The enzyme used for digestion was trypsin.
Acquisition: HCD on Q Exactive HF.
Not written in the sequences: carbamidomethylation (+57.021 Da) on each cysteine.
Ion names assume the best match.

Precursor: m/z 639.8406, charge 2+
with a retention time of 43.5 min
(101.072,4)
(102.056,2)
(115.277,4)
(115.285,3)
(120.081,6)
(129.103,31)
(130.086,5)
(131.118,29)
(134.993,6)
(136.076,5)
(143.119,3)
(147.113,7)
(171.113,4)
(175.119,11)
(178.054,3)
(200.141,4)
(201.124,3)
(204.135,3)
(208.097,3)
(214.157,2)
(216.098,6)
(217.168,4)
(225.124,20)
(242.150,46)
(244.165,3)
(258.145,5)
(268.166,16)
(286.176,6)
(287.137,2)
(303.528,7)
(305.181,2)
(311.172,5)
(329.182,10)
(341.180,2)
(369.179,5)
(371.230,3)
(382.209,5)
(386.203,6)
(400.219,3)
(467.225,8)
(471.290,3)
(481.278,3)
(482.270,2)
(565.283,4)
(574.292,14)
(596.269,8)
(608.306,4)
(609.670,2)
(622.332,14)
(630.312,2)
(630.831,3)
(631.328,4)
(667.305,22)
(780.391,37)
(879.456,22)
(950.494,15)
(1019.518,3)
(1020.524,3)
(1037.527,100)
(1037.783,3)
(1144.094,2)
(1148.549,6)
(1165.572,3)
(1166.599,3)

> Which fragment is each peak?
[(175.119, "y1+ +R"), (467.225, "y3+ +YE"), (596.269, "y4+ +E"), (667.305, "y5+ +A"), (780.391, "y6+ +L"), (879.456, "y7+ +V"), (950.494, "y8+ +A"), (1037.527, "y9+ +S"), (242.150, "b2+ +IQ"), (329.182, "b3+ +S"), (400.219, "b4+ +A"), (287.137, "y2-NH3+"), (1019.518, "y9-H2O+"), (1148.549, "y10-NH3+"), (574.292, "y10-H2O++"), (225.124, "b2-NH3+"), (311.172, "b3-H2O+"), (382.209, "b4-H2O+"), (481.278, "b5-H2O+"), (214.157, "a2+"), (630.831, "p-H2O++"), (631.328, "p-NH3++"), (143.119, "int(AV-CO)"), (171.113, "int(AV)"), (216.098, "int(QS)"), (258.145, "int(SAV)"), (371.230, "int(SAVL)"), (386.203, "int(QSAV)"), (101.072, "immonium Q"), (102.056, "immonium E"), (136.076, "immonium Y"), (1020.524, "y9-H2O+ isotope")]

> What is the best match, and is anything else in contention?
IQSAVLAEYER
Confidence: confident, 99%
Alternative assignments: none in contention